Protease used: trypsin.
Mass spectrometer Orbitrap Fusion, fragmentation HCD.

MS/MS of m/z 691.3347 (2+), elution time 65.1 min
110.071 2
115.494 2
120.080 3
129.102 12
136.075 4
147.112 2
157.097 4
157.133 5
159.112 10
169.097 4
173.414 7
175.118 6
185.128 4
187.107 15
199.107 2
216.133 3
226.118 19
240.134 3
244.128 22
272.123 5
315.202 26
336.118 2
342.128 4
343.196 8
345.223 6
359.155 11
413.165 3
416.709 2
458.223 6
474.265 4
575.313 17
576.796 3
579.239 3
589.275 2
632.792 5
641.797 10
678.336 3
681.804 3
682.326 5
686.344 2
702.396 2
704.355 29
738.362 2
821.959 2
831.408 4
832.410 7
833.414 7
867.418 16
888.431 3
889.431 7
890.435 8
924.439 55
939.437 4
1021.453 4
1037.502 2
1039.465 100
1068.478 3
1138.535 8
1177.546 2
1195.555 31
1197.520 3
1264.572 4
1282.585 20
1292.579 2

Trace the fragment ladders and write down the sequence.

Since the precursor at m/z 691.3347 has charge 2+, its neutral mass is 1380.655 Da.

y ladder (C-terminus first), start = water + proton (19.018):
y1 175.118: +156.100 = R
y3 345.223: +170.105 = possibly A + V, or G + L/I
y4 474.265: +129.042 = E
y5 575.313: +101.048 = T
y6 704.355: +129.042 = E
y7 867.418: +163.063 = Y
y8 924.439: +57.021 = G
y9 1039.465: +115.026 = D
y10 1138.535: +99.070 = V
y11 1195.555: +57.020 = G
y12 1282.585: +87.030 = S
From the final y ion to the full peptide (MH+): 99.08 = V

Series: b; read from: N-terminus; start: a proton (1.007):
b2 187.107: +186.100 = possibly S + V
b3 244.128: +57.021 = G
b4 343.196: +99.068 = V
b5 458.223: +115.027 = D

That gives VSGVDGYETE{170.105}R; these steps do not settle the rest.

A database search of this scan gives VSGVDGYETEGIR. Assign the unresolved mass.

- GI: calculated 170.106, observed 170.105
Peptide mass: 1380.652 Da (calculated).

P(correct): 99%
Peak annotations: 1039.465 [y9]; 924.439 [y8]; 1195.555 [y11]; 704.355 [y6]; 315.202 [a4]; 244.128 [b3]; 1282.585 [y12]; 226.118 [b3-H2O]; 575.313 [y5]; 867.418 [y7]; 187.107 [b2]; 129.102 [int GV-CO]; 359.155 [int SGVD]; 159.112 [a2]; 641.797 [y12^2+]; 343.196 [b4]; 1138.535 [y10]; 175.118 [y1]; 345.223 [y3]; 458.223 [b5]; 272.123 [int GVD]; 682.326 [p-H2O^2+]; 632.792 [y12-H2O^2+]; 474.265 [y4]; 157.097 [int GV]; 169.097 [b2-H2O]; 136.075 [imm Y]; 1021.453 [y9-H2O]; 1264.572 [y12-H2O]; 216.133 [a3]; 686.344 [y6-H2O]; 1177.546 [y11-H2O]; 336.118 [int DGY]; 589.275 [y11-H2O^2+]